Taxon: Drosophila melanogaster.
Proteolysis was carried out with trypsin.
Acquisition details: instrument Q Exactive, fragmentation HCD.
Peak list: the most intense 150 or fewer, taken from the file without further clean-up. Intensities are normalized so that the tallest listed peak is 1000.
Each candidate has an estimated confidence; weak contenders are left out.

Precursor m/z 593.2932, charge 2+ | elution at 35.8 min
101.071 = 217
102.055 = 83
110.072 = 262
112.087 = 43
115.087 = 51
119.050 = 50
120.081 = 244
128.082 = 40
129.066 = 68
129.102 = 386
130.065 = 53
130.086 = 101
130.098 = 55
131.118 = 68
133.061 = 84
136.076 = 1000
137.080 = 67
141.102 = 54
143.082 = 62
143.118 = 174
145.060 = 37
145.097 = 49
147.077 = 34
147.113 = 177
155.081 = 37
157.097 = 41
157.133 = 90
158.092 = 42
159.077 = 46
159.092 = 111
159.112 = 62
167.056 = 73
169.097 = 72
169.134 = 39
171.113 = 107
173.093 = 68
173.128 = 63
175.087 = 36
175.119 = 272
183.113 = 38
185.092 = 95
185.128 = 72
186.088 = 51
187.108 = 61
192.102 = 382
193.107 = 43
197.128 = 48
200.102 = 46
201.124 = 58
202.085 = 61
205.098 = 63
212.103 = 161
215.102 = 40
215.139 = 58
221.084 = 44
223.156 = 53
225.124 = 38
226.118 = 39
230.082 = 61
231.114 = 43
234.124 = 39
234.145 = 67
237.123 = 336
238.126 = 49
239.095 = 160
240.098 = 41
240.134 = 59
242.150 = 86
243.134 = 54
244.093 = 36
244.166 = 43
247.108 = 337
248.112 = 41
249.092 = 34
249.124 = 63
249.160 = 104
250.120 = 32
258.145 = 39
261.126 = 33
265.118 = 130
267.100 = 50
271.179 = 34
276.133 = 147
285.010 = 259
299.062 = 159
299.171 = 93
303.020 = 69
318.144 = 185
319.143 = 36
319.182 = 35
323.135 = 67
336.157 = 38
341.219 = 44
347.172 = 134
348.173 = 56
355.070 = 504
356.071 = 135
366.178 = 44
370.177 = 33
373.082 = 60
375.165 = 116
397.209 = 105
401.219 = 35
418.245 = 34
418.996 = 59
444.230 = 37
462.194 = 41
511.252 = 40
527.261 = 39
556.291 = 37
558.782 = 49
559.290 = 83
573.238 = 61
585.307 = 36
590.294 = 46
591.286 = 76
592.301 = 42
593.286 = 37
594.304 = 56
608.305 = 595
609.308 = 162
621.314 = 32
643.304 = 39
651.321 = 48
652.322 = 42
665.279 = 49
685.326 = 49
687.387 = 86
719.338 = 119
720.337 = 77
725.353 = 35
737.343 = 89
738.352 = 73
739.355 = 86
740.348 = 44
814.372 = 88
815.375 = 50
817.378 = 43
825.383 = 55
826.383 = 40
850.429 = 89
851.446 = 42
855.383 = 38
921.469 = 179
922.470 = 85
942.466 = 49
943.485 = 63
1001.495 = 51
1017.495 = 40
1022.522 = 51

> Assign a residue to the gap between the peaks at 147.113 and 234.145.
Gap of 87.032 observed, consistent with residue mass 87.032 for serine (S).

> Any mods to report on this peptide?
No modification to report.

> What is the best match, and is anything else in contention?
YTALEPNYSK (0.99)

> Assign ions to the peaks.
147.113 = y1 +K, 234.145 = y2 +S, 397.209 = y3 +Y, 511.252 = y4 +N, 608.305 = y5 +P, 737.343 = y6 +E, 850.429 = y7 +L, 921.469 = y8 +A, 1022.522 = y9 +T, 265.118 = b2 +YT, 336.157 = b3 +A, 129.102 = y1-H2O, 130.086 = y1-NH3, 590.294 = y5-H2O, 719.338 = y6-H2O, 247.108 = b2-H2O, 318.144 = b3-H2O, 237.123 = a2, 375.165 = int. PNY, 102.055 = immonium E, 136.076 = immonium Y, 137.080 = immonium Y iso1, 238.126 = a2 iso1, 248.112 = b2-H2O iso1, 609.308 = y5 iso1, 720.337 = y6-H2O iso1, 738.352 = y6 iso1, 922.470 = y8 iso1

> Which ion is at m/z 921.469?
Peak m/z 921.469 -> y8: the last 8 residues (ALEPNYSK), charge 1+.

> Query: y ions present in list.
y1, y2, y3, y4, y5, y6, y7, y8 and y9.

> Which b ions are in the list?
b2 and b3.